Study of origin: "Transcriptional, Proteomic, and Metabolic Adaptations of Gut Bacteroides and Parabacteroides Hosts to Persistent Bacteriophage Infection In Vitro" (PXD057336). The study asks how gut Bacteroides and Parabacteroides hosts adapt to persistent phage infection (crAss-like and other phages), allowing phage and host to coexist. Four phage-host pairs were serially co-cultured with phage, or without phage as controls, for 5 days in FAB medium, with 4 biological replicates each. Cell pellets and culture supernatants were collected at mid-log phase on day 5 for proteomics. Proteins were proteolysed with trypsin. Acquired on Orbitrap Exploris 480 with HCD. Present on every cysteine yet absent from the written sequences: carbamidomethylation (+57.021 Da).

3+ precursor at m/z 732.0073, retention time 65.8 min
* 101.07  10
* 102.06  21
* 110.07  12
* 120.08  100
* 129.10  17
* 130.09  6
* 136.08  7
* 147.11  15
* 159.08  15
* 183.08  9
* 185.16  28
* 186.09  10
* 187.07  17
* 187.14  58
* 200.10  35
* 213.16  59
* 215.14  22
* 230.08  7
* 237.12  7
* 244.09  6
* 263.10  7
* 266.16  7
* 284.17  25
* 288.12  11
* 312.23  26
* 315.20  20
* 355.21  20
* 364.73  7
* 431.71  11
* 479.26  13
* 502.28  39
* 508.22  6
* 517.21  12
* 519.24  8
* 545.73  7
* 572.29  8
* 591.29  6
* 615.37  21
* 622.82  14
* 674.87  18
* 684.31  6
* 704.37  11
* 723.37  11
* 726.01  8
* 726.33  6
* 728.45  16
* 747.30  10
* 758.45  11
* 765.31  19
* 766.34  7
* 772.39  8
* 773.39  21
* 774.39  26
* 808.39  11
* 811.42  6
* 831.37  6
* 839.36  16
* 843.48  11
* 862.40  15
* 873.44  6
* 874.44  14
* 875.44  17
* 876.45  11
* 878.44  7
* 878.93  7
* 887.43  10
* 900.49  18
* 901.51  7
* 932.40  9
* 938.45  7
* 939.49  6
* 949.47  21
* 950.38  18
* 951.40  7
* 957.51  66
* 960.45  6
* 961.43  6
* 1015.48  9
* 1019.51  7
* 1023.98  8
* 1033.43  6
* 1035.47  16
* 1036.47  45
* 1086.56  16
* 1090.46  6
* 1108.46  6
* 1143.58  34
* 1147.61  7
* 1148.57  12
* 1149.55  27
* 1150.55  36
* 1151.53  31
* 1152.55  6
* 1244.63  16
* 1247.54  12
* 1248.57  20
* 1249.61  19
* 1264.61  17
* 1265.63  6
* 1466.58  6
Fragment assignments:
y1 +K	147.11
y2 +H	284.17
y3 +A	355.21
y4 +F	502.28
y5 +I	615.37
y6 +L	728.45
y6 2+	364.73
y7 +D	843.48
y8 +G	900.49
y9 +G	957.51
y9 2+	479.26
y10 +E	1086.56
y11 +G	1143.58
y11 2+	572.29
y12 +T	1244.63
y12 2+	622.82
y16 2+	808.39
y18 2+ +GT	887.43
y21 2+ +N(+0.98)GT	1023.98
b2 +FN(+0.98)	263.10
b8	765.31
b10 +GQ	950.38
b12 +TG	1108.46
b16	1466.58
y1-H2O	129.10
y1-NH3	130.09
y2-H2O	266.16
y9-H2O	939.49
y18-NH3 2+	878.93
b8-H2O	747.30
b11-H2O	1033.43
b12-H2O	1090.46
parent-H2O 3+	726.01
parent-NH3 3+	726.33
internal GGD	230.08
internal GEG	244.09
internal TGE	288.12
Imm-Q	101.07
Imm-E	102.06
Imm-H	110.07
Imm-F	120.08
Candidate: FN(+0.98)GTGTGEGQTGEGGDLIFAHK
Reliability: near certain
Runners-up: -
Formula: C94H140N26O35; Theoretical neutral mass: 2192.9974 Da; Error: +1.2 ppm